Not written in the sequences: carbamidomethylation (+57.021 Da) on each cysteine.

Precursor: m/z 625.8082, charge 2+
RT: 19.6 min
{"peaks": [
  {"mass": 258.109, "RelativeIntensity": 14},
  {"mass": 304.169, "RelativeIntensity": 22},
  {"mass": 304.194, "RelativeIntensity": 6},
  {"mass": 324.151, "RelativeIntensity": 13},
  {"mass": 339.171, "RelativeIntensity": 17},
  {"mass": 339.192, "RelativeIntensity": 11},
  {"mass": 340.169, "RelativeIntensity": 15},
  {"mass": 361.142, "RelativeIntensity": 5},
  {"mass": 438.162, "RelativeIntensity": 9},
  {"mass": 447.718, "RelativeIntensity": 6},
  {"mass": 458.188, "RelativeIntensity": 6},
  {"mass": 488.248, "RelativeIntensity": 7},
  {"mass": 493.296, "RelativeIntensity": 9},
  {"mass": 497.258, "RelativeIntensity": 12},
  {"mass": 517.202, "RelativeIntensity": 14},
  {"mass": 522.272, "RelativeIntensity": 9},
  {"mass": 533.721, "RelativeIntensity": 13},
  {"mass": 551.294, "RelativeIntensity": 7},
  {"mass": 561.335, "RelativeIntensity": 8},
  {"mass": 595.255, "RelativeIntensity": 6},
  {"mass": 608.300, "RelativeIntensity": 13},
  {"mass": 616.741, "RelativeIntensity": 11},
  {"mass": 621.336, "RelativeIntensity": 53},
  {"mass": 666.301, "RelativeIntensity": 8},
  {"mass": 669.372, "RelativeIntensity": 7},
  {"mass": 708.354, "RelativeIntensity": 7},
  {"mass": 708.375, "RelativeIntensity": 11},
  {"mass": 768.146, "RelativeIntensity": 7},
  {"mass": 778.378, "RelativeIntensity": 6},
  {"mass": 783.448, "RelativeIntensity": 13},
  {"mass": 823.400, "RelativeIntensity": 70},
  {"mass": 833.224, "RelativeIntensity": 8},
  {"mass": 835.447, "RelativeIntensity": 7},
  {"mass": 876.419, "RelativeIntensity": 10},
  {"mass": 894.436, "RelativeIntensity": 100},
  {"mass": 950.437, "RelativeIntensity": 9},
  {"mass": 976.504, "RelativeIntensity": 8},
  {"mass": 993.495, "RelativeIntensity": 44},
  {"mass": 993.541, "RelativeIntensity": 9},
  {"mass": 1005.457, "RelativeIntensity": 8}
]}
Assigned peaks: 894.436 is y8, 823.400 is y7, 621.336 is y5, 993.495 is y9, 339.171 is b3-H2O, 258.109 is b2, 497.258 is y9^2, 708.375 is y6, 876.419 is y8-H2O, 488.248 is y9-H2O^2, 447.718 is y8^2
First choice: EQVAN(+0.98)SAFVER, confident
Modified residues: deamidation on N5
Matched intensity: 56%
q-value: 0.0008

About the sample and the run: Proteolysis was carried out with trypsin. Instrument: Q Exactive.